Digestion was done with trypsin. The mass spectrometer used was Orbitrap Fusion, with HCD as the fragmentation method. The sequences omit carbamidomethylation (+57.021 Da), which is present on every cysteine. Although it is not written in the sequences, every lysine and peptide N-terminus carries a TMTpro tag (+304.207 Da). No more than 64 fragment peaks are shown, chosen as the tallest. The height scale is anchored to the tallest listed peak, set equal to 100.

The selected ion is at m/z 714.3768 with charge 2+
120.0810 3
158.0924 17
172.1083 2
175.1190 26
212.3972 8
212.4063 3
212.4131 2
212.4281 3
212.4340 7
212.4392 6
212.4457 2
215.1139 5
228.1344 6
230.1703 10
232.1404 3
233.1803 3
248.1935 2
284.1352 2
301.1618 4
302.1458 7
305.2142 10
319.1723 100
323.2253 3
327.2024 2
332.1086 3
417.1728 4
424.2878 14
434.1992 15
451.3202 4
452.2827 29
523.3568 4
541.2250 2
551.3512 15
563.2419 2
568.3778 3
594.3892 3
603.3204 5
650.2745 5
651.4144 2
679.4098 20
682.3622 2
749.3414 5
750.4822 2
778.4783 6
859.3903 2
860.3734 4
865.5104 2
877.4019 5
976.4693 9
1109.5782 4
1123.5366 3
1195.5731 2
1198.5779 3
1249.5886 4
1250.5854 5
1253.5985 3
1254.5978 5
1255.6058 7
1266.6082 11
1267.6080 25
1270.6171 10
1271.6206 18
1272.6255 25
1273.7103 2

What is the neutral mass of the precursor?
Taking the proton mass 1.00728 off the m/z and then multiplying by 2 gives 1426.739 Da.

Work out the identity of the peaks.
- y1+, 175.1190
- y2+, 232.1404
- y3+, 319.1723
- y4+, 434.1992
- y5+, 563.2419
- y6+, 650.2745
- y7+, 749.3414
- y8+, 877.4019
- y9+, 976.4693
- b1+, 452.2827
- b2+, 551.3512
- b3+, 679.4098
- b4+, 778.4783
- b5+, 865.5104
- b7+, 1109.5782
- y1-NH3+, 158.0924
- y2-NH3+, 215.1139
- y3-H2O+, 301.1618
- y3-NH3+, 302.1458
- y4-NH3+, 417.1728
- y8-H2O+, 859.3903
- y8-NH3+, 860.3734
- a1+, 424.2878
- a2+, 523.3568
- a3+, 651.4144
- a4+, 750.4822
- internal VQ, 228.1344
- internal VQV, 327.2024
- internal SED, 332.1086
- F immonium, 120.0810
- cleaved tag, 305.2142

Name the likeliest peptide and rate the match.
FVQVSEDSGR 0.99

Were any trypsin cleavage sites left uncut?
The peptide contains none.